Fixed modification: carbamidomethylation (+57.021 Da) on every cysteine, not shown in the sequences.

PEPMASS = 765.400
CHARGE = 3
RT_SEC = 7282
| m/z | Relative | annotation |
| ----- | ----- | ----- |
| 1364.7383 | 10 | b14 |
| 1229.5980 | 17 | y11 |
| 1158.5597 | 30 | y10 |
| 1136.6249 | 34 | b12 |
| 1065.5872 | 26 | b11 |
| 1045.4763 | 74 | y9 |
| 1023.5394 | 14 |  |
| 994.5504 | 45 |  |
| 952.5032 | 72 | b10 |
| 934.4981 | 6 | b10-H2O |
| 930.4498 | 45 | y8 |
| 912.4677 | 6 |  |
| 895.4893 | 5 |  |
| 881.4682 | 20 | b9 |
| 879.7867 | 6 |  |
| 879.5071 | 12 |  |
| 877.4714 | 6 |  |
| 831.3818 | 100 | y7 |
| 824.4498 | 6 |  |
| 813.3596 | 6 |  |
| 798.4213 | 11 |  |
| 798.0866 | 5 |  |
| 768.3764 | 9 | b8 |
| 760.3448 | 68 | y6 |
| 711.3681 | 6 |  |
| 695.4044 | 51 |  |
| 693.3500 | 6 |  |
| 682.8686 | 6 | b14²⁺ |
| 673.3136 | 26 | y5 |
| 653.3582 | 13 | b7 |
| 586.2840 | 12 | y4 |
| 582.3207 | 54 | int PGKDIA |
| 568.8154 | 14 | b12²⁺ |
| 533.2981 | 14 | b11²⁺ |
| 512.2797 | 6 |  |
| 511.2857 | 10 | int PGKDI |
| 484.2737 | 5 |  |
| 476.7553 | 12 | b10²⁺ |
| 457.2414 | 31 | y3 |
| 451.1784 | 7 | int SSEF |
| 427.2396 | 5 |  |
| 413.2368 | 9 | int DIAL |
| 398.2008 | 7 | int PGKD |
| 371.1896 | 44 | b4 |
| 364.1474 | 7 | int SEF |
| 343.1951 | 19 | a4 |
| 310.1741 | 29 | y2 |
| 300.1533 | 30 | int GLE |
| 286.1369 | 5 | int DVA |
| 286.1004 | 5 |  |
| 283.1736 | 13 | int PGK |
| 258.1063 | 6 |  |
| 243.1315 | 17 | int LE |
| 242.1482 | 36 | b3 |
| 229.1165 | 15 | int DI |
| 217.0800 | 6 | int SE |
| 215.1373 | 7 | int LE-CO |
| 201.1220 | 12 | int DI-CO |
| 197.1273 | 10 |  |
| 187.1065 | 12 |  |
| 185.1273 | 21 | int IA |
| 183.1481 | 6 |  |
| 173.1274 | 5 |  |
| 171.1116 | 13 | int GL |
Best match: AGLEPGKDIALALDVASSEFYK - 0.99
Mods: none
Calculated monoisotopic mass: 2293.1842 Da
Order taken from the database: A1-L3, P5-K7, Y21-K22

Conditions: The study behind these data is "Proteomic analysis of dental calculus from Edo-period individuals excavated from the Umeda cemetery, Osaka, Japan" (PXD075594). Recorded for this sample: organism: Homo sapiens; material: dental calculus (archaeological). Peptides were produced with trypsin as the protease. Tandem mass spectra were obtained on Q Exactive Plus by means of HCD fragmentation.